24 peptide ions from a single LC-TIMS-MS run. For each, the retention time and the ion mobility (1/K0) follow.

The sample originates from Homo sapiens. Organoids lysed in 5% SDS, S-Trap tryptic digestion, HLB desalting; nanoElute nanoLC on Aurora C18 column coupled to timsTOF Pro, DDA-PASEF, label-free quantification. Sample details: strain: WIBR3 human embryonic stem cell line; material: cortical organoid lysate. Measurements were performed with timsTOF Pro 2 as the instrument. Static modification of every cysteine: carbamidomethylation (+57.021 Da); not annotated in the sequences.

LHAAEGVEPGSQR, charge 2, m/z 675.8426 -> 1/K0 0.912, RT 10.4 min
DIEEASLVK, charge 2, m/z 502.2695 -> 1/K0 0.801, RT 33.8 min
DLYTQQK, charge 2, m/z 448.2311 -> 1/K0 0.779, RT 10.1 min
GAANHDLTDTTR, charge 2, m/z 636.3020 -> 1/K0 0.905, RT 7.4 min
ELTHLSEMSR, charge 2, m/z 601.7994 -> 1/K0 0.875, RT 20.7 min
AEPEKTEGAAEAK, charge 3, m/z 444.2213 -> 1/K0 0.751, RT 3.8 min
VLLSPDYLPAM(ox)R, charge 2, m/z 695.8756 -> 1/K0 0.945, RT 53.6 min
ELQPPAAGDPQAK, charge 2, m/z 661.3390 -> 1/K0 0.910, RT 22.0 min
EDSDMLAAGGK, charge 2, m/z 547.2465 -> 1/K0 0.815, RT 17.9 min
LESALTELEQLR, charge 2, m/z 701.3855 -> 1/K0 0.955, RT 62.7 min
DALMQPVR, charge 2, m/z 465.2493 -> 1/K0 0.783, RT 26.8 min
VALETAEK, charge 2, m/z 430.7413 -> 1/K0 0.765, RT 11.8 min
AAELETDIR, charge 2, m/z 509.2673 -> 1/K0 0.805, RT 24.2 min
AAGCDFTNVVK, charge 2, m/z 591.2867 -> 1/K0 0.866, RT 31.7 min
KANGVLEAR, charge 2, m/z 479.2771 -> 1/K0 0.797, RT 5.2 min
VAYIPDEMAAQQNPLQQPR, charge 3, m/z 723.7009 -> 1/K0 0.925, RT 55.9 min
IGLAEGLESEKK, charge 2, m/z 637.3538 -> 1/K0 0.946, RT 26.3 min
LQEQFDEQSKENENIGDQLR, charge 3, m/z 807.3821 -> 1/K0 0.902, RT 38.2 min
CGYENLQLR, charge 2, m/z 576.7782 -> 1/K0 0.866, RT 42.0 min
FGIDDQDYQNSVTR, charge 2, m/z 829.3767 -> 1/K0 1.005, RT 42.1 min
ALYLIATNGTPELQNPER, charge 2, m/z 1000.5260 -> 1/K0 1.147, RT 59.0 min
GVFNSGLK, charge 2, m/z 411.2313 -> 1/K0 0.747, RT 23.5 min
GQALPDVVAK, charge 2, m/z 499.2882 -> 1/K0 0.803, RT 30.2 min
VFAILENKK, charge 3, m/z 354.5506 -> 1/K0 0.688, RT 28.5 min